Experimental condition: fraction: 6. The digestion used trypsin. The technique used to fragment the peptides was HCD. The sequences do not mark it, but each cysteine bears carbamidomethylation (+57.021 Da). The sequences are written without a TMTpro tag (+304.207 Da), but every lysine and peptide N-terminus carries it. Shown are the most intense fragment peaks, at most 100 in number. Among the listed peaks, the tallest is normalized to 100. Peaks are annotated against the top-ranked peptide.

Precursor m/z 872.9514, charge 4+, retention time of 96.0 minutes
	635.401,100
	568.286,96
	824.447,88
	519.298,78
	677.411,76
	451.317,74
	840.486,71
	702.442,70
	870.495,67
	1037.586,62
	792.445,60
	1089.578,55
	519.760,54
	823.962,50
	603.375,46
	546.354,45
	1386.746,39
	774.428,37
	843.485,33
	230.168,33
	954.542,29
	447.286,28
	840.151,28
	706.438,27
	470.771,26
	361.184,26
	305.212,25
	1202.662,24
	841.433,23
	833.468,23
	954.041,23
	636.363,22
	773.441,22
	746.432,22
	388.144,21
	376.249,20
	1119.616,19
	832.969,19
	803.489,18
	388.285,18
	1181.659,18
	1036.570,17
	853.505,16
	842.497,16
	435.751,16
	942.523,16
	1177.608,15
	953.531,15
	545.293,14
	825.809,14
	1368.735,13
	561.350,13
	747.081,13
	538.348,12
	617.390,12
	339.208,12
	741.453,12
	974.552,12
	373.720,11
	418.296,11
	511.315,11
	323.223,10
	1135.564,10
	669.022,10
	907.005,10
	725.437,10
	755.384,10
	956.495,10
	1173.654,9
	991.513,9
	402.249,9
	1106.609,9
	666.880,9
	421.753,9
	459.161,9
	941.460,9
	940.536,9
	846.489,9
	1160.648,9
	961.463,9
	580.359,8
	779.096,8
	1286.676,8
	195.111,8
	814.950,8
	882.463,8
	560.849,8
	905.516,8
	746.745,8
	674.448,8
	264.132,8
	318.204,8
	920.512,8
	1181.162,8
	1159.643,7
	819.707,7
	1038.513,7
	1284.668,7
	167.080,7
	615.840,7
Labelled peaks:
y_1 +K	451.317
y_2 +E	580.359
y_3 +P	677.411
y_3(2+)	339.208
y_5 +PS(ph)	941.460
y_6 +P	1038.513
y_6(2+)	519.760
y_7 +P	1135.564
y_7(2+)	568.286
y_12(3+)	669.022
b_1 +A	376.249
b_2 +A	447.286
b_3 +V	546.354
b_4 +G	603.375
b_5 +V	702.442
b_6 +T	803.489
b_8 +GN	974.552
b_9 +D	1089.578
b_10 +I	1202.662
b_17(2+)	1177.608
y_4-H3PO4	746.432
y_4-H3PO4(2+)	373.720
y_5-H3PO4	843.485
y_6-H3PO4	940.536
y_6-H3PO4(2+)	470.771
y_7-H3PO4	1037.586
y_7-H3PO4(2+)	519.298
y_11-H3PO4(2+)	905.516
y_12-H3PO4(2+)	954.041
b_7-H2O	842.497
b_11-NH3	1286.676
b_12-H3PO4	1386.746
a_5	674.448
internal PP	195.111
internal TGND	388.144
internal PPPS(ph)	459.161
internal PPNK	741.453
internal PNKE	773.441
internal PPNKE	870.495
tag ion	305.212
y_12-H3PO4(2+)+i	954.542
Candidate peptides:
1. AAVGVTGNDITT(ph)PPNKEPPPS(ph)PEK: medium, 80%
2. AAVGVTGNDIT(ph)TPPNKEPPPS(ph)PEK: very low, 15%
Precursor neutral mass: 3487.776 Da